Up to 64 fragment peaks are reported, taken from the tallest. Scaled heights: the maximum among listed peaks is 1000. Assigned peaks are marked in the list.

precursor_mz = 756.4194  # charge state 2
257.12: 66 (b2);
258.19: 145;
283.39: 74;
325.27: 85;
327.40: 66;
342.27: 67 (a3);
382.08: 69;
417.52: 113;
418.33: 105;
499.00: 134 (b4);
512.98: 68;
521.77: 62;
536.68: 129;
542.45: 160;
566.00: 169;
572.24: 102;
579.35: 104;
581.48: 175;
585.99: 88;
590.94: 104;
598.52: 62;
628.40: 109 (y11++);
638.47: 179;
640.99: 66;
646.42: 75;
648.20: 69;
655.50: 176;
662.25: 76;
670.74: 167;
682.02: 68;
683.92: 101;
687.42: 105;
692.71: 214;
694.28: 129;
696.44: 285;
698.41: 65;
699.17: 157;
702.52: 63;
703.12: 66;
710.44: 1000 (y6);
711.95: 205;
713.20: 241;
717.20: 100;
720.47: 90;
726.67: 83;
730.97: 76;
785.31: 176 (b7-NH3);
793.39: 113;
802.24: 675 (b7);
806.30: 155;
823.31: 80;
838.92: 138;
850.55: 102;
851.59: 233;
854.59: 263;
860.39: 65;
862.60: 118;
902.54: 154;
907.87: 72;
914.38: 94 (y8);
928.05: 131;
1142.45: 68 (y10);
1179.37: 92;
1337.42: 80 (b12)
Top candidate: [Carbamidomethyl]-AQLEVGFPPVLER
Confidence: moderate, 75%
Other candidates: none
Measured neutral mass: 1510.824 Da

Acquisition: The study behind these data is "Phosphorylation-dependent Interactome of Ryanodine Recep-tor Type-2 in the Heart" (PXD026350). The biological material was derived from Mus musculus. Digestion protease: trypsin. The mass spectrometer used was LTQ Orbitrap Discovery, with CID as the fragmentation method. The fragment scans are low resolution (about ±0.5 m/z).